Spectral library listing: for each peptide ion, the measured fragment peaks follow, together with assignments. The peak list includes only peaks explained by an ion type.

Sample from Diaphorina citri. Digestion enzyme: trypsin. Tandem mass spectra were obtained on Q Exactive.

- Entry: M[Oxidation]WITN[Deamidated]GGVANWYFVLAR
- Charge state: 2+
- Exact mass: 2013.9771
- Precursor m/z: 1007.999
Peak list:
1681.879 / 28 <y15>
1568.795 / 100 <y14>
1467.734 / 46 <y13>
1352.709 / 34 <y12>
1295.688 / 23 <y11>
1139.591 / 32 <y9>
1068.583 / 18 <y8>
954.520 / 24 <y7>
605.373 / 17 <y5>
458.315 / 11 <y4>
447.206 / 74 <b3>
383.210 / 13 <b3-64>
359.241 / 14 <y3>
334.121 / 77 <b2>
306.127 / 37 <a2>
270.122 / 21 <b2-64>
246.157 / 10 <y2>
175.119 / 18 <y1>
P(correct): 95%

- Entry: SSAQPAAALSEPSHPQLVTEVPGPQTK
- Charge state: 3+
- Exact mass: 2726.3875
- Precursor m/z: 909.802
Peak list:
1714.901 / 14 <y16>
1530.798 / 4 <y14>
1393.776 / 26 <y13>
1177.621 / 100 <y23^2+>
1169.113 / 6 <y23-17^2+>
1129.092 / 10 <y22^2+>
1093.570 / 18 <y21^2+>
1058.048 / 25 <y20^2+>
1055.568 / 5 <y10>
1022.538 / 25 <y19^2+>
965.993 / 26 <y18^2+>
956.492 / 12 <y9>
922.482 / 8 <y17^2+>
857.957 / 21 <y16^2+>
726.409 / 7 <y7>
627.345 / 86 <y6>
613.291 / 6 <b7>
609.338 / 7 <y6-18>
530.294 / 6 <y5>
511.289 / 4 <internal PAAALS>
481.239 / 3 <internal PGPQT>
473.270 / 9 <y4>
471.222 / 3 <b5>
424.255 / 8 <internal PAAAL>
380.191 / 6 <internal PGPQ>
374.165 / 16 <b4>
356.155 / 6 <b4-18>
327.164 / 2 <internal PQT>
311.171 / 9 <internal PAAA>
287.133 / 4 <internal SAQ>
252.134 / 3 <internal PGP>
248.159 / 4 <y2>
246.108 / 11 <b3>
240.133 / 13 <internal PAA>
228.133 / 2 <y4-18^2+>
228.097 / 27 <b3-18>
226.118 / 6 <internal QP>
200.102 / 23 <internal AQ>
P(correct): 99%

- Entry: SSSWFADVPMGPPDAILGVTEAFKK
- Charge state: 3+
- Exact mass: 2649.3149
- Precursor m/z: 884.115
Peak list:
1770.934 / 27 <y17>
1542.837 / 56 <y15>
1485.846 / 44 <y14>
1388.782 / 55 <y13>
1176.686 / 34 <y11>
1102.084 / 23 <y21^2+>
992.570 / 52 <y9>
879.503 / 86 <y8>
772.432 / 100 <y15^2+ 13C>
771.924 / 68 <y15^2+>
743.423 / 93 <y14^2+>
723.407 / 49 <y6>
648.273 / 24 <b6-18>
595.257 / 34 <b5>
577.235 / 28 <b5-18>
494.261 / 17 <internal PPDAI>
493.310 / 20 <y4>
448.182 / 25 <b4>
430.172 / 42 <b4-18>
422.276 / 15 <y3>
421.187 / 33 <internal SWF>
420.187 / 24 <a4>
381.178 / 18 <internal PPDA>
334.140 / 37 <internal FAD>
310.138 / 19 <internal PPD>
286.121 / 21 <internal PMG>
275.206 / 18 <y2>
244.092 / 29 <b3-18>
P(correct): 99%